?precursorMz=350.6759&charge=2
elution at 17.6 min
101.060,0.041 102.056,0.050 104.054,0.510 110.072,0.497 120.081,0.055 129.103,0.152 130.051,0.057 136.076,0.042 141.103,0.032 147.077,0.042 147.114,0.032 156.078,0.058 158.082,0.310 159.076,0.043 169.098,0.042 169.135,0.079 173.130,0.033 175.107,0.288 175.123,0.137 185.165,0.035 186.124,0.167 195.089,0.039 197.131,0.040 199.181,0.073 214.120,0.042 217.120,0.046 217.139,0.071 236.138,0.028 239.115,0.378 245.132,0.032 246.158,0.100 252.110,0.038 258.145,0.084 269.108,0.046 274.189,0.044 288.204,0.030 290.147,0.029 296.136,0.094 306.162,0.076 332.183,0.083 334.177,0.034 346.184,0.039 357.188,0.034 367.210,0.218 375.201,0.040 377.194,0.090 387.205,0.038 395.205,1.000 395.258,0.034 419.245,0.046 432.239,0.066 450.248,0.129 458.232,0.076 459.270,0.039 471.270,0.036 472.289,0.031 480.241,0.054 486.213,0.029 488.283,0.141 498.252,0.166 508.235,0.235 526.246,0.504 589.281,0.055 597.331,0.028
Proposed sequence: HTGVMVG
Confidence: fair
Neutral mass: 699.337 Da
Matched peaks:
ion	m/z
y2+ +VG	175.107
b2+ +HT	239.115
b3+ +G	296.136
b4+ +V	395.205
b5+ +M	526.246
y4-H2O+	387.205
b4-H2O+	377.194
b5-H2O+	508.235
a4+	367.210
a5+	498.252
int(TG)	159.076
int(TGV)	258.145
Imm-M	104.054
Imm-H	110.072

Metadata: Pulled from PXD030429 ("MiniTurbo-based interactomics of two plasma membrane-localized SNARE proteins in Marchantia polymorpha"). Species: Marchantia polymorpha. Protease used: trypsin. Mass spectrometer Q Exactive, fragmentation HCD.